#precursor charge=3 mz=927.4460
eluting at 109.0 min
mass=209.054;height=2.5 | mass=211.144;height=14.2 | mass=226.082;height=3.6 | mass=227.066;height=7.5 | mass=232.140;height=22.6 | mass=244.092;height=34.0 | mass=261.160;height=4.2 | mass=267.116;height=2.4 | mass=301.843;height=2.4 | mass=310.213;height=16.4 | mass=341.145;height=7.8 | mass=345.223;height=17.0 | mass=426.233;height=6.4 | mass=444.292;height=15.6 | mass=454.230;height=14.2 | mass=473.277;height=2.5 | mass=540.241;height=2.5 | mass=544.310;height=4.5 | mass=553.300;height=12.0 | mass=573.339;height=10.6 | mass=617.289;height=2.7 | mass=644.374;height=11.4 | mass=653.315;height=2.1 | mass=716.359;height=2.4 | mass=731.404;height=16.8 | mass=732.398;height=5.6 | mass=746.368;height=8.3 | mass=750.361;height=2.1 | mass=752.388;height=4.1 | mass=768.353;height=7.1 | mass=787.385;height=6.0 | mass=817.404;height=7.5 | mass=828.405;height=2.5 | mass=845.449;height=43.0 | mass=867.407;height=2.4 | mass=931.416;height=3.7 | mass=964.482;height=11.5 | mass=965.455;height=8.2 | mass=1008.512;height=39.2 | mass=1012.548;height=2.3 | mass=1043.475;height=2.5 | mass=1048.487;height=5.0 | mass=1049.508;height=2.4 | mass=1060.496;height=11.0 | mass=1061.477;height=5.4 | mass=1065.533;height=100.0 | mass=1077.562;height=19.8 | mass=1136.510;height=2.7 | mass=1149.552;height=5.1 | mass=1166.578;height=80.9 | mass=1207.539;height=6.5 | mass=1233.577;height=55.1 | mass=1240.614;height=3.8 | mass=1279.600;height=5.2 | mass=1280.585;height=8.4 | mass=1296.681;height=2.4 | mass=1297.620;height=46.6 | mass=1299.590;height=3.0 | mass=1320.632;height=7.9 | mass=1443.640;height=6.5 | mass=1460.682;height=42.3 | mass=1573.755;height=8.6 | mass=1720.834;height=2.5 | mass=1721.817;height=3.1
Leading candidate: DQPIVYASDAFLYMTGYNSAEVLGR
Conf.: high
Molecular formula: C125H186N30O40S | Precursor mass error: -0.1 ppm | Explained intensity: 75% | Backbone bonds with an ion: 19 of 24 | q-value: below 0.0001 | From protein: PAS domain-containing protein (SMACR_06136, A0A8S8ZFR1) | Order not fixed by the main ion series: D1-Q2, A7-A10, G24-R25
Fragment matches: [(1065.533, "y10"), (1166.578, "y11"), (1297.620, "y12"), (845.449, "y8"), (1460.682, "y13"), (1008.512, "y9"), (244.092, "b2"), (232.140, "y2"), (345.223, "y3"), (731.404, "y7"), (310.213, "int. PIV"), (444.292, "y4"), (454.230, "b4"), (211.144, "int. PI"), (553.300, "b5"), (644.374, "y6"), (1060.496, "b10"), (573.339, "y5"), (1573.755, "y14"), (1280.585, "y12-17"), (341.145, "b3"), (227.066, "b2-17"), (426.233, "a4"), (1279.600, "y12-18"), (1149.552, "y11-17"), (544.310, "int. PIVYA"), (261.160, "int. FL"), (226.082, "b2-18"), (473.277, "int. PIVY"), (1043.475, "b10-17"), (1720.834, "y15"), (716.359, "b6")]

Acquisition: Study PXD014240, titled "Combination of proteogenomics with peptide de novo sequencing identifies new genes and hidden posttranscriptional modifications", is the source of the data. Sample organism: Sordaria macrospora. The sample: strain: R19027 (wild type); genotype: wild type; genome: PRJNA391581; material: mycelium; time: 7 days; medium: BMM liquid medium; method: trypsin digestion, pH 8. The digest was prepared with trypsin.